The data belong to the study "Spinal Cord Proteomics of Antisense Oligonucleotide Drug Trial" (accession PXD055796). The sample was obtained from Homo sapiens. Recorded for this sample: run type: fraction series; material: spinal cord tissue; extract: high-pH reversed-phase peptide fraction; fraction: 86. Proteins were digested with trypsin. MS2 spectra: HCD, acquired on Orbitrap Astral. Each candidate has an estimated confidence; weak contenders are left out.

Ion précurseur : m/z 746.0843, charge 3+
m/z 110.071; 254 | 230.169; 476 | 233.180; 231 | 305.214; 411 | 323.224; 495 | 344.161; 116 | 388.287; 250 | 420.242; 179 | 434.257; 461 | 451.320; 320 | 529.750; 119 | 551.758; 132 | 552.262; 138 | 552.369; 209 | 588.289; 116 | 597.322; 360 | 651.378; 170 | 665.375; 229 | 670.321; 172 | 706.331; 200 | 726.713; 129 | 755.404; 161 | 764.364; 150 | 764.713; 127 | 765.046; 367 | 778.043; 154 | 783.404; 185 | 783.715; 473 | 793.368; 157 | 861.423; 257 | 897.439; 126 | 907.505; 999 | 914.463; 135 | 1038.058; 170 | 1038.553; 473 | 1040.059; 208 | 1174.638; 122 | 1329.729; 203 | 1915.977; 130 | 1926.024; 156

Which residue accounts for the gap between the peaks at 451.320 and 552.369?
A difference of 101.049 is observed; it matches threonine (T), residue mass 101.048.

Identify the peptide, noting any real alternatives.
[TMTpro]-EYWNK[TMTpro]PEETK[TMTpro]
How sure: confident

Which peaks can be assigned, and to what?
907.51 y_5, 434.26 b_1, 305.21 cleaved tag, 597.32 b_2, 451.32 y_1, 665.38 b_5²⁺, 552.37 y_2, 1329.73 b_5, 783.40 b_3, 755.40 a_3, 897.44 b_4

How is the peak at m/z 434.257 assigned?
The peak at m/z 434.257 is assigned to b_1, which represents the first residue (E), charge 1+.

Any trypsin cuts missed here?
No.

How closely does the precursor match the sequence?
m/z calculated: 746.0858. Resulting error: -2.1 ppm.

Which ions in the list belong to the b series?
b1, b2, b3, b4 and b5.